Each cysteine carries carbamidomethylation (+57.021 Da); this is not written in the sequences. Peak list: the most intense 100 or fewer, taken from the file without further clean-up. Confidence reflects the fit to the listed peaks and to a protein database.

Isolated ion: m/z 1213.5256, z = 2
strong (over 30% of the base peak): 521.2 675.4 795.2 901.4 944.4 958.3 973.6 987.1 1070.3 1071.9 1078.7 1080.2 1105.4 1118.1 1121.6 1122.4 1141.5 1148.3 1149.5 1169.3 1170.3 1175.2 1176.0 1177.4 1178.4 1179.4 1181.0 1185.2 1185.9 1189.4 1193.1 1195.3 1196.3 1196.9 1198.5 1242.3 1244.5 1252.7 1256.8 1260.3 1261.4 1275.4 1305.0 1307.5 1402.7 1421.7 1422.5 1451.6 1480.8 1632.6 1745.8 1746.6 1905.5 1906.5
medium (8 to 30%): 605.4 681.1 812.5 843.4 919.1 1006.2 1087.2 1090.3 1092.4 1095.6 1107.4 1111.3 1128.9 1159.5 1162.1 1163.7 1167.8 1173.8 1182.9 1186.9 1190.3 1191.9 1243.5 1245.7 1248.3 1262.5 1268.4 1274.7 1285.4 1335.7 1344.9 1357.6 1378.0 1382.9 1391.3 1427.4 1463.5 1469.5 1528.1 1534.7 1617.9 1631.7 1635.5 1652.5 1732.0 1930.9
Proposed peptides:
1. AVNHVCNPLCSSEGCWGPEPR: high, 99%
Formula: C100H152N32O33S3
Intensity explained: 21%
Bonds covered: 11 of 20
Protein match: Epidermal growth factor receptor (Egfr, Q01279)
Residues: 501-521
Measured neutral mass: 2425.037 Da
Fragment ions:
521.2 → b5+
681.1 → b6+
795.2 → b7+
843.4 → b15++
901.4 → y7+
958.3 → y8+
1087.2 → y9+
1252.7 → b11+
1261.4 → y11+
1262.5 → y11+ M+1
1421.7 → y12+
1422.5 → y12+ M+1
1534.7 → y13+
1631.7 → y14+
1745.8 → y15+
1746.6 → y15+ M+1
1905.5 → y16+

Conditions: Sample species: Mus musculus. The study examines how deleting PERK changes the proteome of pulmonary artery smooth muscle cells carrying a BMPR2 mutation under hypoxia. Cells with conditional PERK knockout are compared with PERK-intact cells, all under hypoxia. The sample: material: pulmonary artery smooth muscle cells; treatment: hypoxia. Proteins were proteolysed with trypsin. MS/MS acquired on Orbitrap Fusion ETD. Fragment tolerance: 0.5 m/z.